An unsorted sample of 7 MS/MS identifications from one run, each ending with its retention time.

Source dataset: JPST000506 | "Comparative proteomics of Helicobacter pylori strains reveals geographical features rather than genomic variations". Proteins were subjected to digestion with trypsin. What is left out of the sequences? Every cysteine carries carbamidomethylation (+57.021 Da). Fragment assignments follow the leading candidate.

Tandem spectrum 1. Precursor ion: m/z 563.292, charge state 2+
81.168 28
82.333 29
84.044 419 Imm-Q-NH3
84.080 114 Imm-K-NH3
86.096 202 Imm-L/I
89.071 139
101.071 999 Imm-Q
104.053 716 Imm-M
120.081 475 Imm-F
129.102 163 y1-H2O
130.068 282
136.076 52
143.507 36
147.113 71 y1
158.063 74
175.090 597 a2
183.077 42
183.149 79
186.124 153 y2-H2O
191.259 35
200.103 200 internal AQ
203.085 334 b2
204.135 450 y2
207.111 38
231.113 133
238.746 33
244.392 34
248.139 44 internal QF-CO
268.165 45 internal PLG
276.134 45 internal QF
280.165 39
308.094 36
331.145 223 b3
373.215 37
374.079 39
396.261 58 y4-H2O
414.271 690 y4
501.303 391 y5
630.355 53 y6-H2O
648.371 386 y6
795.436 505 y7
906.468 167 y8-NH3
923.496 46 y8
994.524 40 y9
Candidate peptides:
  MAQFFSPLGK (high)
tR = 92.7 min

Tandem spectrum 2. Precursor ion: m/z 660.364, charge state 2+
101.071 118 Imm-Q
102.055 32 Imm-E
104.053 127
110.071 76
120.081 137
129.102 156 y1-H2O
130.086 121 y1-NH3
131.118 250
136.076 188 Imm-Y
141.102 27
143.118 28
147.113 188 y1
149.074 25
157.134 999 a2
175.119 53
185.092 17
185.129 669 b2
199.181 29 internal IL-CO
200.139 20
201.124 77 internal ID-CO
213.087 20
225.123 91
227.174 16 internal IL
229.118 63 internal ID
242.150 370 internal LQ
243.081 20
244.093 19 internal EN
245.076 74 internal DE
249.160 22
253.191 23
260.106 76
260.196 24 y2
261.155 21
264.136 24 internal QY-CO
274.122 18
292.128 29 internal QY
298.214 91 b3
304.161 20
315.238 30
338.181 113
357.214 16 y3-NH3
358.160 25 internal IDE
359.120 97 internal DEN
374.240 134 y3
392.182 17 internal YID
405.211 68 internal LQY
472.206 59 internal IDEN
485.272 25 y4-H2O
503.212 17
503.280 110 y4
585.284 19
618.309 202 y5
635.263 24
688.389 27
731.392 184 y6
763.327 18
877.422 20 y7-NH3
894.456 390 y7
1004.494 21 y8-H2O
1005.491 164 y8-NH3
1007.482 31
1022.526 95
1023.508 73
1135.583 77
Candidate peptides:
  AILQYIDENIK (high)
tR = 115.3 min

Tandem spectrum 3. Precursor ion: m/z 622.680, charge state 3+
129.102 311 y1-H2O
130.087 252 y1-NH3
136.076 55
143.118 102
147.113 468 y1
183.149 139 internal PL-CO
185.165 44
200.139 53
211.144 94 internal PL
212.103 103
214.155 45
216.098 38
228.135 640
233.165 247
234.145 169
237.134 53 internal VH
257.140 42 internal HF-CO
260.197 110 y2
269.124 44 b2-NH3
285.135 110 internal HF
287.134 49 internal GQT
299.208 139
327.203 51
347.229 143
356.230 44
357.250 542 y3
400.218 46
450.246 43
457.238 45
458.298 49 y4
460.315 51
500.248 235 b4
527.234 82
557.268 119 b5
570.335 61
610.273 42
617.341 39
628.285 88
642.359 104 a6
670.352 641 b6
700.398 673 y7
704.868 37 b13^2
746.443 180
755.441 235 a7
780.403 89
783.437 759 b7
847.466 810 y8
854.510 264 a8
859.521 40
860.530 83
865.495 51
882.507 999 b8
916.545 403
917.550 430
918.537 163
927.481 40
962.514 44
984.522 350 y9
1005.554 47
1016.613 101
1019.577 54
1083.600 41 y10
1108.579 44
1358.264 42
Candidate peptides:
  ERVDGIIVHFGGQTPLK (high)
Probable co-eluting peptide: GGLVGINTAIISK/2 at m/z 621.87, with b3 = 228.135, y2 = 234.145, b4 = 327.203, y3 = 347.229, y4 = 460.315, y7 = 746.443, y8 = 859.521, y9 = 916.545
tR = 69.4 min

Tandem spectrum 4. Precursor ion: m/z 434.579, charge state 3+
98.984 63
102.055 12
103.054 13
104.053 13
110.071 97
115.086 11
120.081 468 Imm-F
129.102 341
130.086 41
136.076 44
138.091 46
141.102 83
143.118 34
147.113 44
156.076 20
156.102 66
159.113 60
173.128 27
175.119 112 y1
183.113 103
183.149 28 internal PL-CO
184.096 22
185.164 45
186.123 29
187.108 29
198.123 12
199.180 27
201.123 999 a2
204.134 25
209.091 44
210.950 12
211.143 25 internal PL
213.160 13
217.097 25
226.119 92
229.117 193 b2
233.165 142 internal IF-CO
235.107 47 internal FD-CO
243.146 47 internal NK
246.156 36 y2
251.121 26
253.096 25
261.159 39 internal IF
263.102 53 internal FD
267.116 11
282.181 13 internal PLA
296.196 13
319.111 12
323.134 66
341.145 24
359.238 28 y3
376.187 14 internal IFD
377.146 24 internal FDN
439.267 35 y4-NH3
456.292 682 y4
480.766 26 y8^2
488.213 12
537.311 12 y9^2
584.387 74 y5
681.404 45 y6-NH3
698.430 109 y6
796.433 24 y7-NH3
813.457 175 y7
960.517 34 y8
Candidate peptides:
  DLIFDNKPLAR (high)
tR = 44.1 min

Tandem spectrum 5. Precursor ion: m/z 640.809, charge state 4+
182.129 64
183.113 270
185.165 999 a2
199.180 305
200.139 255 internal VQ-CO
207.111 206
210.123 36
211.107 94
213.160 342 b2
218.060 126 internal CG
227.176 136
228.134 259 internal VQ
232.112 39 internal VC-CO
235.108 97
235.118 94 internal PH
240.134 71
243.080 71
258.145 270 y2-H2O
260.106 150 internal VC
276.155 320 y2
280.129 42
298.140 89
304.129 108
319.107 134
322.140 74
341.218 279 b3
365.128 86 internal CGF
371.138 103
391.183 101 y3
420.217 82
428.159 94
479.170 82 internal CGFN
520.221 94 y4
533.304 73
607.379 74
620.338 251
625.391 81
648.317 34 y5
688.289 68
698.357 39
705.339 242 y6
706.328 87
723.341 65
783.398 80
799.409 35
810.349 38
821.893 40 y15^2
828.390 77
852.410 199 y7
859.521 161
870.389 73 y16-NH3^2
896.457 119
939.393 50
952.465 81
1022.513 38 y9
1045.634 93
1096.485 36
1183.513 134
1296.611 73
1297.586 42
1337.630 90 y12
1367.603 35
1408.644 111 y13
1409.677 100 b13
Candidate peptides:
  IVQVCGFNPHAGEEGLFGKEDEK (high)
tR = 71.1 min

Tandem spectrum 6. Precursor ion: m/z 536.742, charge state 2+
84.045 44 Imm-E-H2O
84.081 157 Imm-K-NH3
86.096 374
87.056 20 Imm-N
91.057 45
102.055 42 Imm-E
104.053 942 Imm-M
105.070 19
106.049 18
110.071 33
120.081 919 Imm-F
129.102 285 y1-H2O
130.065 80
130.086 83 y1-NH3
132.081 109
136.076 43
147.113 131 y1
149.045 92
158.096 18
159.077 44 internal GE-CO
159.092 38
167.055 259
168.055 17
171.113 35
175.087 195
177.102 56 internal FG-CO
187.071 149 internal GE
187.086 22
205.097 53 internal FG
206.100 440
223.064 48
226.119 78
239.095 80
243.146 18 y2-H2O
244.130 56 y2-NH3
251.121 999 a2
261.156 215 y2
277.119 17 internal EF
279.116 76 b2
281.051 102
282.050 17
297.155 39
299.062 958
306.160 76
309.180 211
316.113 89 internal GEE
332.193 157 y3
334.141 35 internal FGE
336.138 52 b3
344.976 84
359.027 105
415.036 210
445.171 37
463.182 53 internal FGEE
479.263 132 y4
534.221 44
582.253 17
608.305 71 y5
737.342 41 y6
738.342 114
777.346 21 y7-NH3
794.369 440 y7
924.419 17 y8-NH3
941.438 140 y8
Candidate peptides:
  MFGEEFANK (high)
tR = 16.5 min

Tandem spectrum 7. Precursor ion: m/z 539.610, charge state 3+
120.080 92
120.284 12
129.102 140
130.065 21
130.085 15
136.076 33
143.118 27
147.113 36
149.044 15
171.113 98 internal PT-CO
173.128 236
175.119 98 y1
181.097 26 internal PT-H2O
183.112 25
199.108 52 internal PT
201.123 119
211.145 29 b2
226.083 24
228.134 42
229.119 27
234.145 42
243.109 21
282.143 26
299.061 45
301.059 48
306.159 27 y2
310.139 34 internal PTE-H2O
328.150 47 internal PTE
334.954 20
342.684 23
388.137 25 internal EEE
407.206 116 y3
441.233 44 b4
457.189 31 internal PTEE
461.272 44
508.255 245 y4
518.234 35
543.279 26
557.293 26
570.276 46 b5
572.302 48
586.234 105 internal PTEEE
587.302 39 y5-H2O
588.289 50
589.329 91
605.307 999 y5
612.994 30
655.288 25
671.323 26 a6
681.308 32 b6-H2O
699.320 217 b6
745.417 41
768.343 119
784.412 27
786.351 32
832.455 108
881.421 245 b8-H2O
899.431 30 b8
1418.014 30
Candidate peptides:
  IPTEEELSIPTTMR (high)
Probable co-eluting peptide: SLENLDLSGVQNISK/3 at m/z 539.62, with y1 = 147.113, b2 = 201.123, y2 = 234.145, y4 = 461.272, b5 = 557.293, y5 = 589.329, y7 = 745.417, y8 = 832.455
tR = 82.9 min